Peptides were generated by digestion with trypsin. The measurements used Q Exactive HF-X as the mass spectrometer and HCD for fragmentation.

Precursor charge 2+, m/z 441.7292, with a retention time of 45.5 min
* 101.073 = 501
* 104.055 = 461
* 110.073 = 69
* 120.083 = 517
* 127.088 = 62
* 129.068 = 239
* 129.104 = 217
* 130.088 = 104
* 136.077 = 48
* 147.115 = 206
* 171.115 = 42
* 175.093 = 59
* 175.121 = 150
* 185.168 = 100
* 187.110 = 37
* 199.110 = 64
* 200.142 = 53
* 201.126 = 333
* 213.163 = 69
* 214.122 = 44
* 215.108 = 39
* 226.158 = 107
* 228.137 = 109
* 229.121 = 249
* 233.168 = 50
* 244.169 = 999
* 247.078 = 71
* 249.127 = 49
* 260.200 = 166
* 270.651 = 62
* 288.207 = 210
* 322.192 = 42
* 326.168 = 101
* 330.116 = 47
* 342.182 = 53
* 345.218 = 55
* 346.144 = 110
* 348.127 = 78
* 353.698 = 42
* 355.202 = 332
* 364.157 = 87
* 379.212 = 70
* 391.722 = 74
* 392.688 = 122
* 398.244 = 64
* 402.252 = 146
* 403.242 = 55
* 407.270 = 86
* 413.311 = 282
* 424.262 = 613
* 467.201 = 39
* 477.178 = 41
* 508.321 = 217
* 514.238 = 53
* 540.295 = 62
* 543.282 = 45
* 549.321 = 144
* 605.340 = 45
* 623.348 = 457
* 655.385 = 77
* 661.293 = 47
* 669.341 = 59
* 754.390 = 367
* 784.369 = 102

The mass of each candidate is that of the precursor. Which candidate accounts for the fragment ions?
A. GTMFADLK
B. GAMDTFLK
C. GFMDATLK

Best fit: B
b and y ions matched in the spectrum: 2 for A, 7 for B and 2 for C.

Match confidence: confident
Identified fragments:
- imm F, 120.083
- a2+, 101.073
- imm M, 104.055
- y5+, 623.348
- y6+, 754.390
- b2+, 129.068
- y1-H2O+, 129.104
- y4+, 508.321
- y1+, 147.115
- y2+, 260.200
- int DTF-H2O, 346.144
- y1-NH3+, 130.088
- int DTF, 364.157
- y3+, 407.270
- int MDT, 348.127
- int MDT-H2O, 330.116
- y5-H2O+, 605.340